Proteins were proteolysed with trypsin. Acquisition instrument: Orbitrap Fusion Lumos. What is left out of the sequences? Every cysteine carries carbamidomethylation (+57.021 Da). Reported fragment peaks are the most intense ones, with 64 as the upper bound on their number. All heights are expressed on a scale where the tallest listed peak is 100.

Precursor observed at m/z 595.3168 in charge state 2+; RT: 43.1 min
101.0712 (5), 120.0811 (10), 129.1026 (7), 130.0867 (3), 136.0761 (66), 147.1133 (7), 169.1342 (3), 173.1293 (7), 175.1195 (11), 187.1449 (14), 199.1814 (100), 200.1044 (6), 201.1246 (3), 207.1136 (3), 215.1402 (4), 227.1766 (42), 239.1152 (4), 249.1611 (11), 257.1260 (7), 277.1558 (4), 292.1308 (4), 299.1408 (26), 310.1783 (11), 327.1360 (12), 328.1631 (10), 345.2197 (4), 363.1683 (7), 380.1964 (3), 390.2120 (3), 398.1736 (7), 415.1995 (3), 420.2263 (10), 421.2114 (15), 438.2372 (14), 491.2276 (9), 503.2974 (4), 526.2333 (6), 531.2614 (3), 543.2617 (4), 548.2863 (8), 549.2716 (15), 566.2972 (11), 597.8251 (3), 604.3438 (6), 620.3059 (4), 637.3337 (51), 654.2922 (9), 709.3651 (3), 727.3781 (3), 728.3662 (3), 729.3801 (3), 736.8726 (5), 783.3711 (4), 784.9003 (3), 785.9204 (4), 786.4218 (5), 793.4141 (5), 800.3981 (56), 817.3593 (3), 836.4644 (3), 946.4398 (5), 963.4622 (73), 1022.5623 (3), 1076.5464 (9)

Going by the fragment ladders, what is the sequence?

The neutral mass of the precursor (m/z 595.3168, 2+) is 1188.619 Da.

Beginning at water plus a proton (19.018), read the y ions from the C-terminus:
y1 147.1133: +128.0955 = K
y2 310.1783: +163.0650 = Y
y3 438.2372: +128.0589 = Q
y4 566.2972: +128.0600 = Q
y5 637.3337: +71.0365 = A
y6 800.3981: +163.0644 = Y
y7 963.4622: +163.0641 = Y
y8 1076.5464: +113.0842 = L/I
Going from the last y ion to the whole peptide (MH+): 113.08 = L/I

This spectrum was matched to LLYYAQQYK, which has a computed mass of 1188.618 Da. The steps do not tell L from I, so the letters chosen there are not shown by the ladders.

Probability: 0.99
Fragment assignments: 147.1133: y1, 310.1783: y2, 438.2372: y3, 566.2972: y4, 637.3337: y5, 800.3981: y6, 963.4622: y7, 1076.5464: y8, 227.1766: b2, 129.1026: y1-H2O, 130.0867: y1-NH3, 420.2263: y3-H2O, 421.2114: y3-NH3, 548.2863: y4-H2O, 549.2716: y4-NH3, 620.3059: y5-NH3, 783.3711: y6-NH3, 946.4398: y7-NH3, 199.1814: a2, 200.1044: AQ internal, 249.1611: LY-CO internal, 257.1260: QQ internal, 277.1558: LY internal, 292.1308: QY internal, 299.1408: YY-CO internal, 327.1360: YY internal, 328.1631: AQQ internal, 363.1683: YAQ internal, 398.1736: YYA internal, 491.2276: YAQQ internal, 526.2333: YYAQ internal, 101.0712: Q immonium, 136.0761: Y immonium